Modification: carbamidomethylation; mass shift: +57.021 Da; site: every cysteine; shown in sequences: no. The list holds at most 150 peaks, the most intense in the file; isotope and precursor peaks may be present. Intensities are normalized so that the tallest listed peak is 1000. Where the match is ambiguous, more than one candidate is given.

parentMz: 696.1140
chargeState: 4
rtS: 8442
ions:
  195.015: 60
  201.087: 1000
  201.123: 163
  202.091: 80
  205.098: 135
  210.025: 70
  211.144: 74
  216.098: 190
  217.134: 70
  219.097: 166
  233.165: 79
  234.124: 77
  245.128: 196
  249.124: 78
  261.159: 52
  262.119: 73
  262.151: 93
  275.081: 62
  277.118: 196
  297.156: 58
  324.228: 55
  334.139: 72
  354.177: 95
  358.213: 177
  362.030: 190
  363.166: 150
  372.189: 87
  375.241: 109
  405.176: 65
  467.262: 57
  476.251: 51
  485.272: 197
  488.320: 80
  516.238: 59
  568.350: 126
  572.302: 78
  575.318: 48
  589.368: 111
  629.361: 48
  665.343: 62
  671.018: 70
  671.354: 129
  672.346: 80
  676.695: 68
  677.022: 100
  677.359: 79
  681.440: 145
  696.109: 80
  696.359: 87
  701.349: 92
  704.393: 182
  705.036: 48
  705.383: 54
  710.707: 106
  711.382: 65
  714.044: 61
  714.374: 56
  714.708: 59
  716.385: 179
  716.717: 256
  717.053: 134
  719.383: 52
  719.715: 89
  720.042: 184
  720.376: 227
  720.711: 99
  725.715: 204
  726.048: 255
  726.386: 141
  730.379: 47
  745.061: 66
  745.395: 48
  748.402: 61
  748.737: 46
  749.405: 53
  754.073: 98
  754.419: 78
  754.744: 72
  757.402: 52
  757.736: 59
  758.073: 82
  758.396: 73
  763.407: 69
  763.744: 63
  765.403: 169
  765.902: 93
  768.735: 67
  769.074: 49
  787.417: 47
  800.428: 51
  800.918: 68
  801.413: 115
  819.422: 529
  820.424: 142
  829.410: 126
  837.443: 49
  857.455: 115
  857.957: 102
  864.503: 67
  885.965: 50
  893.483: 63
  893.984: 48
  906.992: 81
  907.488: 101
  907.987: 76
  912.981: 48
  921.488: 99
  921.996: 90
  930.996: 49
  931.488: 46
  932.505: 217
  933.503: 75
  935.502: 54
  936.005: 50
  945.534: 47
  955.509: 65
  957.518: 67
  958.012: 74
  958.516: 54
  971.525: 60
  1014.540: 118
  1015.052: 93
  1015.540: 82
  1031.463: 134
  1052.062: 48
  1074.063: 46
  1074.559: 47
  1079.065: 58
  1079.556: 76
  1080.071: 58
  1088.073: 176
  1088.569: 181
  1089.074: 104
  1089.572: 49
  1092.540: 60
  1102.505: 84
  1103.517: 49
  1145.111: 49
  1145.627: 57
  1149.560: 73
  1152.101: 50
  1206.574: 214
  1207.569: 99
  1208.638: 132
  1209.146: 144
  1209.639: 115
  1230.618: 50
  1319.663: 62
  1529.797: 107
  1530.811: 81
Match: ADGKISEQSDAKLKEIVTNFLAGFEA
Confidence: very high
Also possible: nothing close
Chemical formula: C123H197N31O42
Monoisotopic mass: 2780.4232 Da
Share of listed intensity explained: 38%
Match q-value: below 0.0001
Protein: ATP synthase F(1) complex subunit alpha, mitochondrial (ATP5F1A, P25705)
Location: 528-553
Measured neutral mass: 2780.427 Da
Explained peaks: 201.087 (y2-H2O), 202.091 (y2-H2O isotope), 216.098 (a3), 219.097 (y2), 334.139 (internal GFE), 354.177 (b4-H2O), 363.166 (internal TNF), 372.189 (b4), 405.176 (y4-H2O), 467.262 (b5-H2O), 476.251 (internal TNFL), 485.272 (b5), 516.238 (b10++), 572.302 (b6), 672.346 (b13++), 676.695 (b19+++), 701.349 (b7), 711.382 (y13-NH3++), 725.715 (b20+++), 726.048 (b20+++ isotope), 726.386 (b20+++ 2nd isotope), 763.407 (b21+++), 763.744 (b21+++ isotope), 800.918 (b15++), 801.413 (a8), 829.410 (b8), 857.455 (b16++), 857.957 (b16++ isotope), 906.992 (b17++), 907.488 (b17++ isotope), 907.987 (b17++ 2nd isotope), 957.518 (b18++), 958.012 (b18++ isotope), 958.516 (b18++ 2nd isotope), 1014.540 (b19++), 1031.463 (b10), 1079.065 (b20-H2O++), 1088.073 (b20++), 1088.569 (b20++ isotope), 1089.074 (b20++ 2nd isotope), 1089.572 (b20++ 3rd isotope), 1102.505 (b11), 1103.517 (b11 isotope), 1208.638 (b23++), 1209.146 (b23++ isotope), 1209.639 (b23++ 2nd isotope), 1230.618 (b12)

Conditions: Organisms in this study: Homo sapiens and Mus musculus. Proteins were cut into peptides with trypsin. Spectrometer: Q Exactive.